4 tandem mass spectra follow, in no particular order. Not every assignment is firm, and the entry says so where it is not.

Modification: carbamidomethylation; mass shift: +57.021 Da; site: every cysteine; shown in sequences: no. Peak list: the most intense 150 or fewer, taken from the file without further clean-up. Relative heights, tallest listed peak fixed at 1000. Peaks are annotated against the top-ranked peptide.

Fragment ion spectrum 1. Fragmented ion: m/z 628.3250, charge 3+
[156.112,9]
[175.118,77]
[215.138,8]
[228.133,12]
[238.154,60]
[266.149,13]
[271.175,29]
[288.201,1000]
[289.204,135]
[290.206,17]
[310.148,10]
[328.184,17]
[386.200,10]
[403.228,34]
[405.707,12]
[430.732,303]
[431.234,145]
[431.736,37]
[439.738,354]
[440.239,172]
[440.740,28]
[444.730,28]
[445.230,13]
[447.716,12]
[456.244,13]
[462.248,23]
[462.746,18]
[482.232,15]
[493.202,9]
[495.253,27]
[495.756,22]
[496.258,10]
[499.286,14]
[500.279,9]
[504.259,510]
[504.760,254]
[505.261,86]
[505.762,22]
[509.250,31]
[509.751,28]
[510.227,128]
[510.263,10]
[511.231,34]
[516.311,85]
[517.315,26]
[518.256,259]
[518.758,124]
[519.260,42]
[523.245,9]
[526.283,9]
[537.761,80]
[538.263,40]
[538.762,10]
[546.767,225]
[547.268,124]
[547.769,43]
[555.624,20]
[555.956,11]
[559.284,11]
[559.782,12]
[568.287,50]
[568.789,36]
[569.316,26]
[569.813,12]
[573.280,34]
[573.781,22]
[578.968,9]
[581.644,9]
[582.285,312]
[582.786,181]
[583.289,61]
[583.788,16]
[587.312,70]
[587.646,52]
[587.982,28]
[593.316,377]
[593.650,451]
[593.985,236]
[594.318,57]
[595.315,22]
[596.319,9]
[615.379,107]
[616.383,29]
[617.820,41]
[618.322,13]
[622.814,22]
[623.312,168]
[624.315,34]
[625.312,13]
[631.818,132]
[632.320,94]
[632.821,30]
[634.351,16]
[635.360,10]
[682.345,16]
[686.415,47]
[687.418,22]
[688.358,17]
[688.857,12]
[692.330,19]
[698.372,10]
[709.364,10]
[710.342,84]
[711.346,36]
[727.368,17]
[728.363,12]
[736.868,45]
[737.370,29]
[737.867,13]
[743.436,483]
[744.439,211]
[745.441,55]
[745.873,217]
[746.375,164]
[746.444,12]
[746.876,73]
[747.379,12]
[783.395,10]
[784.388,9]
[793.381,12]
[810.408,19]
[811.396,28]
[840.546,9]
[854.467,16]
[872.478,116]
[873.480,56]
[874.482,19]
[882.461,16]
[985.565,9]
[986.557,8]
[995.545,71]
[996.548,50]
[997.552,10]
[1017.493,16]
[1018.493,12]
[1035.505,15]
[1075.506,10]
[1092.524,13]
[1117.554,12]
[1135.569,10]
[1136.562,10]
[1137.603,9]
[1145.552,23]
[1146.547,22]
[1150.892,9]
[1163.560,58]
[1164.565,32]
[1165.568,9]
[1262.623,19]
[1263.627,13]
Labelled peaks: nothing assigned
Plausible peptides: unidentified

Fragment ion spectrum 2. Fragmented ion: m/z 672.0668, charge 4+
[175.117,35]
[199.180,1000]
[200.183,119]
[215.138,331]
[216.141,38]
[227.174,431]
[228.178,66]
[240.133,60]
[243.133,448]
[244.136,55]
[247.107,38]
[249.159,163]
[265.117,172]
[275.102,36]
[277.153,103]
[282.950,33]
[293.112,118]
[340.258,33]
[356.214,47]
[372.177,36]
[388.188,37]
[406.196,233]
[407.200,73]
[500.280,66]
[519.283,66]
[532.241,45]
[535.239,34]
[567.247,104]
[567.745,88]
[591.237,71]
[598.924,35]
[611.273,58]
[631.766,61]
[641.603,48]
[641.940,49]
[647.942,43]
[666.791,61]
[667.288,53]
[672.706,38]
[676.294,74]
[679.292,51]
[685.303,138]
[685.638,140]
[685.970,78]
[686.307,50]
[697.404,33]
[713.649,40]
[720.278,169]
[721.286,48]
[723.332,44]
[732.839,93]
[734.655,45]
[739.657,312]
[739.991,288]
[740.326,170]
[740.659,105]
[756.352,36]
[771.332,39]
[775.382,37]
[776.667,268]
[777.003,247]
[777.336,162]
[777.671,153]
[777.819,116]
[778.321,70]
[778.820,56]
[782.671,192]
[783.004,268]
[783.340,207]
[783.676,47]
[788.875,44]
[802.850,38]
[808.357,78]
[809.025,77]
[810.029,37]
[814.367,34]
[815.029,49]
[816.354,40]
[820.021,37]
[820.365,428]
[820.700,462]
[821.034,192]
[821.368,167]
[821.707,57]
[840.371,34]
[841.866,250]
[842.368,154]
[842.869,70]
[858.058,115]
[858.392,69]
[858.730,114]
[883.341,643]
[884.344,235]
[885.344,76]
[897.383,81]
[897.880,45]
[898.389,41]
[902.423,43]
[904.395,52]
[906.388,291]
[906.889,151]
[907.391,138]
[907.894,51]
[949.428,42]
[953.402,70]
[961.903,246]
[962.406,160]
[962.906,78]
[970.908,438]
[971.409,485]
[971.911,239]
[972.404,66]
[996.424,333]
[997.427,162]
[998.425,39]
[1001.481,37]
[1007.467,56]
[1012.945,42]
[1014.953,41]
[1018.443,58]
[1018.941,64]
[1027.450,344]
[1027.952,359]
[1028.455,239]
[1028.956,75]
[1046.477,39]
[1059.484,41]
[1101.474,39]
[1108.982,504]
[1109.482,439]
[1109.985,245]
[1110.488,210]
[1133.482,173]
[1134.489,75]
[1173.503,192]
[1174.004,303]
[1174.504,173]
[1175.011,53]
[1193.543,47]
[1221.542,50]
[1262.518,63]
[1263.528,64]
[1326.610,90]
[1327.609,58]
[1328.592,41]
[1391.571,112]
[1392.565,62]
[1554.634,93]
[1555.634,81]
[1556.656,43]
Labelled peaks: nothing assigned
Plausible peptides: no reliable match

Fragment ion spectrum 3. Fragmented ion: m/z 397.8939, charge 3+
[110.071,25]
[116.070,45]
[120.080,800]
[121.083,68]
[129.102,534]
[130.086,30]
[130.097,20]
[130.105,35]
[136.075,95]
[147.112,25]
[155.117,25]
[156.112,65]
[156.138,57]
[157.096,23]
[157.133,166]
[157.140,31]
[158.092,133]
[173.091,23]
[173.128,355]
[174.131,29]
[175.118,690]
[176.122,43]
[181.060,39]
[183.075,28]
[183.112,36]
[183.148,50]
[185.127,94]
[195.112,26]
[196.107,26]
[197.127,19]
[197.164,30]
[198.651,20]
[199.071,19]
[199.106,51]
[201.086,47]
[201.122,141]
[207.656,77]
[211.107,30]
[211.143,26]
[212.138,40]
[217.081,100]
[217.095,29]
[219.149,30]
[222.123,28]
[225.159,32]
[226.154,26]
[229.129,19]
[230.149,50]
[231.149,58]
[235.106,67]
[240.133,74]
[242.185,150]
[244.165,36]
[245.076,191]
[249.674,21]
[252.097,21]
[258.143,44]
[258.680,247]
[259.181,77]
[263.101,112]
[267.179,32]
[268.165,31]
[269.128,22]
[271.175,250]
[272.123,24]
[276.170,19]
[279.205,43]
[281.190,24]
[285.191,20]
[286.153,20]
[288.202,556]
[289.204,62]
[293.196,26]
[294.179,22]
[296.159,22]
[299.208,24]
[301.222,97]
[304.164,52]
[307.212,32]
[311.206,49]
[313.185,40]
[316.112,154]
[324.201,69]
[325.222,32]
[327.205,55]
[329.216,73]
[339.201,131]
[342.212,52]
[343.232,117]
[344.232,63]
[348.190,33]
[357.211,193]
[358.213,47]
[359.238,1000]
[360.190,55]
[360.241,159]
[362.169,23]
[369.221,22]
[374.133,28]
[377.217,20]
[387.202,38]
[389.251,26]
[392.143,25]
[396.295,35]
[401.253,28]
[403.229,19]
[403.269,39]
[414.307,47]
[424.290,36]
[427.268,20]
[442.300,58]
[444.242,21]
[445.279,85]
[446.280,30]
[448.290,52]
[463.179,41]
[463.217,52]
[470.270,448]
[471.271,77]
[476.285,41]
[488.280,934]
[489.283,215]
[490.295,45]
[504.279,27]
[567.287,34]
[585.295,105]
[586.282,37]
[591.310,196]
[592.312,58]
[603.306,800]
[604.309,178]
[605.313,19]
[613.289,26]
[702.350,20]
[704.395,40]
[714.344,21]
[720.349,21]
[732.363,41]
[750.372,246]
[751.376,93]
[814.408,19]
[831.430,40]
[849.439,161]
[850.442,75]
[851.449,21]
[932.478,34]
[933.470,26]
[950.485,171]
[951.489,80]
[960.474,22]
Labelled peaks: nothing assigned
Plausible peptides: no peptide assigned

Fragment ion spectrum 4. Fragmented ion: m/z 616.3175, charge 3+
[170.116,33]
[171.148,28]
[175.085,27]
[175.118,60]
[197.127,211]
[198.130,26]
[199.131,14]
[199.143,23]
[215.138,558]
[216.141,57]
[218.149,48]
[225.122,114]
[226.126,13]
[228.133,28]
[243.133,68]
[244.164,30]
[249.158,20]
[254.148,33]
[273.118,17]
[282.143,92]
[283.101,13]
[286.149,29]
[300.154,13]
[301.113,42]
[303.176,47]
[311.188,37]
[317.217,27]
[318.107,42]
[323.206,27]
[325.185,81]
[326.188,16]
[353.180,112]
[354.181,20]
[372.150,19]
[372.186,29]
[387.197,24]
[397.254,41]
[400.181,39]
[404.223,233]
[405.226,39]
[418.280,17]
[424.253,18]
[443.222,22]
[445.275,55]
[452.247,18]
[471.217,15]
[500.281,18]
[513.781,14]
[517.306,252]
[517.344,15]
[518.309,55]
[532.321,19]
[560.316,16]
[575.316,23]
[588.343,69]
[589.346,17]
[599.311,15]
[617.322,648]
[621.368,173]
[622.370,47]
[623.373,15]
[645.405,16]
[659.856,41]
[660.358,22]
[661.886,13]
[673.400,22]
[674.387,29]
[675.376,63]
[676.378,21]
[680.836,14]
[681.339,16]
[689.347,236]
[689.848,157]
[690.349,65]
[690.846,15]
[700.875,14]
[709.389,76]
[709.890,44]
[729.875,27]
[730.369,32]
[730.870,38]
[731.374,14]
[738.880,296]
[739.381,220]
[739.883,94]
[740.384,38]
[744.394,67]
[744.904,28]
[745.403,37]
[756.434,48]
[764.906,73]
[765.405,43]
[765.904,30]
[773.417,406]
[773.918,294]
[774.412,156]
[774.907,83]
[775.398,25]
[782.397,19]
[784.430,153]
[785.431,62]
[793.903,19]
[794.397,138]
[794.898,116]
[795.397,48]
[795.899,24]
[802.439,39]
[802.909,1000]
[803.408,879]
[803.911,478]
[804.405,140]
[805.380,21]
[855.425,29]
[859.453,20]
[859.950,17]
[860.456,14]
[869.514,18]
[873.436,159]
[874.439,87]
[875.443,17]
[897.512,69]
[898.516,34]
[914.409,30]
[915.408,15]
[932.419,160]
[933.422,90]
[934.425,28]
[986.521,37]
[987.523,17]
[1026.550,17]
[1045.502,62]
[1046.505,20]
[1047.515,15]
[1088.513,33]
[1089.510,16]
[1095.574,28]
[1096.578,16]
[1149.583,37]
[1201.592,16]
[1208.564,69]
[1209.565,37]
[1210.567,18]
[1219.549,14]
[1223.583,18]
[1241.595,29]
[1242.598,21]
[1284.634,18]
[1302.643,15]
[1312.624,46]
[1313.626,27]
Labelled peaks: nothing assigned
Plausible peptides: unassigned

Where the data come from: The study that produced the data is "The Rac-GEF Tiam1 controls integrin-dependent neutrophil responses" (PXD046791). The sample derives from Mus musculus. The protease here was trypsin. Acquisition: HCD on Orbitrap Fusion Lumos.